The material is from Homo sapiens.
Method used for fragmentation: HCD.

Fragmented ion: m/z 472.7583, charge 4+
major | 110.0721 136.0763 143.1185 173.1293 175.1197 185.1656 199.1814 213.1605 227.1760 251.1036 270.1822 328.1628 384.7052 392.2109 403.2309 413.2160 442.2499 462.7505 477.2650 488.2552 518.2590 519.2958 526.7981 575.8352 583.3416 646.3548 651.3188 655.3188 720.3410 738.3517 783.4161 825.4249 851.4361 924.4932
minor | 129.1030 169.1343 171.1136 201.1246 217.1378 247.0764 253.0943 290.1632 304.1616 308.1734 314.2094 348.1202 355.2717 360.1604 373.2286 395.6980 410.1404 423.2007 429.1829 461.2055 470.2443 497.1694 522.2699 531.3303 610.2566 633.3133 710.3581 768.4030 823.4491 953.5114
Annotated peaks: y1 at 175.12, y2 at 304.16, y3 at 403.23, y4 at 518.26, y5 at 655.32, y5 2+ at 328.16, y6 at 768.40, y6 2+ at 384.71, y7 at 825.42, y7 2+ at 413.22, y8 at 924.49, y8 2+ at 462.75, y9 2+ at 519.30, y10 2+ at 575.84, b3 at 373.23, b4 at 488.26, b5 at 651.32, b6 at 738.35, b7 at 851.44, b4-H2O at 470.24, b5-H2O at 633.31, b6-H2O at 720.34, a6 at 710.36, internal GI-CO at 143.12, internal GI at 171.11, internal SL-CO at 173.13, internal LV-CO at 185.17, internal LL-CO at 199.18, internal SL at 201.12, internal LV at 213.16, internal LL at 227.18, internal MD at 247.08, internal YS at 251.10, internal HD at 253.09, internal LVG at 270.18, internal GIH at 308.17, internal SLL at 314.21, internal LMD at 360.16, internal MDY at 410.14, internal GIHD at 423.20, internal MDYS at 497.17, immonium H at 110.07, immonium Y at 136.08
Top candidate: KLMDYSLLVGIHDVER
Probability correct: 0.99
Alternative assignments: none
Modified residues: none | Elemental formula: C84H138N22O25S | Explained intensity: 81% | Cleavages seen: 13 of 15 | Protein: Phosphatidylinositol 5-phosphate 4-kinase type-2 alpha (PIP4K2A, P48426) | Location: 270-285 | Protein's organism: Homo sapiens | Neutral mass: 1887.004 Da | Order taken from the database: K1-M3